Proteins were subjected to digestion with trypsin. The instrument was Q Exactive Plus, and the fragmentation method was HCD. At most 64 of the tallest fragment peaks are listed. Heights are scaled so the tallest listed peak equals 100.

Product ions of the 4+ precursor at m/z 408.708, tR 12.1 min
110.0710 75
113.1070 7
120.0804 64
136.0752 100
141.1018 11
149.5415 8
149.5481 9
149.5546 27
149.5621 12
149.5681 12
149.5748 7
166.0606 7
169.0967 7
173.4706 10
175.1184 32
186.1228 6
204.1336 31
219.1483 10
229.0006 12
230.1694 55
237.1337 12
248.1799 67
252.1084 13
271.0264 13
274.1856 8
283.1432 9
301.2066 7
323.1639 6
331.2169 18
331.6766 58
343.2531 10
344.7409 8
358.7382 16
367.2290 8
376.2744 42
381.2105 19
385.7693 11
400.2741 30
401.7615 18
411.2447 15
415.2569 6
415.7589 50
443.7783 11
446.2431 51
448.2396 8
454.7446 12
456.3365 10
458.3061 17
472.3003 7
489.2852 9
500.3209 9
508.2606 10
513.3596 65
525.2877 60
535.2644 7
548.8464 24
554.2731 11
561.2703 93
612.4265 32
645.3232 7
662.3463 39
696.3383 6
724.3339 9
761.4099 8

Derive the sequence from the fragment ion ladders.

For precursor m/z 408.708 and charge 4+: neutral mass 1630.803 Da.

y series (read from the C-terminus; start 19.018, water plus a proton):
y1 175.1184: +156.1006 = R
y2 274.1856: +99.0672 = V
y3 411.2447: +137.0591 = H
y4 525.2877: +114.0430 = N
y5 662.3463: +137.0586 = H
y6 761.4099: +99.0636 = V
Last y -> MH+ (whole peptide): 870.40 = a gap (residues unknown)

b ions read from the N-terminal end; the starting point is a proton (1.007):
b1 331.2169: +330.2096 = T with the terminal +229.16
b2 446.2431: +115.0262 = perhaps D
b3 561.2703: +115.0272 = D
b4 724.3339: +163.0636 = Y

Across the two ladders, b 724.3339 to the complement of y 761.4099: 147.07 = F

So far the sequence reads [+229.1629]-T[115.0262 Da]DYFVHNHVR, with masses in place of the unread parts.

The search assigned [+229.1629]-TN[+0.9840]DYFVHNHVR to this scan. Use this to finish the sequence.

- N[+0.9840]: calculated 115.027, observed 115.0262
The peptide's calculated mass is 1630.805 Da.

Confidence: 99%
Ions assigned: 175.12 [y(1)]; 274.19 [y(2)]; 411.24 [y(3)]; 525.29 [y(4)]; 662.35 [y(5)]; 331.68 [y(5)²⁺]; 761.41 [y(6)]; 381.21 [y(6)²⁺]; 454.74 [y(7)²⁺]; 331.22 [b(1)]; 446.24 [b(2)]; 561.27 [b(3)]; 724.33 [b(4)]; 554.27 [b(7)²⁺]; 508.26 [y(4)-NH3]; 645.32 [y(5)-NH3]; 323.16 [y(5)-NH3²⁺]; 696.34 [a(4)]; 237.13 [internal VH]; 252.11 [internal HN]; 110.07 [imm. H]; 120.08 [imm. F]; 136.08 [imm. Y]; 230.17 [tag ion]